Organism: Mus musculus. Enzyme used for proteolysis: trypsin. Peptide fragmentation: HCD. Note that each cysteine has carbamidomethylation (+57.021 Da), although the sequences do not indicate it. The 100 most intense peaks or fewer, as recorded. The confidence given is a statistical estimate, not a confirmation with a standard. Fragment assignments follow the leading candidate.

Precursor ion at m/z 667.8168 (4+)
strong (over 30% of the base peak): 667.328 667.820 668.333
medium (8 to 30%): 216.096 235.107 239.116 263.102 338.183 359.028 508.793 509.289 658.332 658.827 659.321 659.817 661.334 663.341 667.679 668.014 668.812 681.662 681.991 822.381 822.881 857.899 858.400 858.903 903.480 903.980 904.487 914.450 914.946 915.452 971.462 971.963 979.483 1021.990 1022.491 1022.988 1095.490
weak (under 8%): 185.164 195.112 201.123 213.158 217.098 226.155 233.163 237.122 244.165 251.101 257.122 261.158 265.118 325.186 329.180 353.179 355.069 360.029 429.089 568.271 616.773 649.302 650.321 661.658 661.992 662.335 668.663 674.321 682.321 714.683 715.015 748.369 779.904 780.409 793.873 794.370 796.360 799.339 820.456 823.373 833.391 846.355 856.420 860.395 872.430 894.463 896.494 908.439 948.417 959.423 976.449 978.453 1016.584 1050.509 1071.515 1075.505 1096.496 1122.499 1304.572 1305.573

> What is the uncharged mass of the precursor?
Neutral mass: 2667.238 Da; formula: (m/z − 1.00728) × 4.

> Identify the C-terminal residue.
The residue is arginine (R).

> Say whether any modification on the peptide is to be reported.
The answer is no.

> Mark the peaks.
338.183  y2
568.271  y4
846.355  y6
1304.572  y10
793.873  y13++
822.381  y14++
857.899  y15++
914.450  y16++
971.462  y17++
1021.990  y18++
681.662  y18+++
1071.515  y19++
714.683  y19+++
748.369  y20+++
263.102  b2
1122.499  b11-NH3
674.321  b13-NH3++
235.107  a2
667.820  parent++++
329.180  internal TNL
681.991  y18+++ isotope
682.321  y18+++ 2nd isotope
715.015  y19+++ isotope
794.370  y13++ isotope
822.881  y14++ isotope
858.400  y15++ isotope
858.903  y15++ 2nd isotope
914.946  y16++ isotope
915.452  y16++ 2nd isotope
971.963  y17++ isotope
1022.491  y18++ isotope
1022.988  y18++ 2nd isotope
1305.573  y10 isotope

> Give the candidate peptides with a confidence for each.
FDYTVTNLAGGPKPHSHYDTEYR [0.99]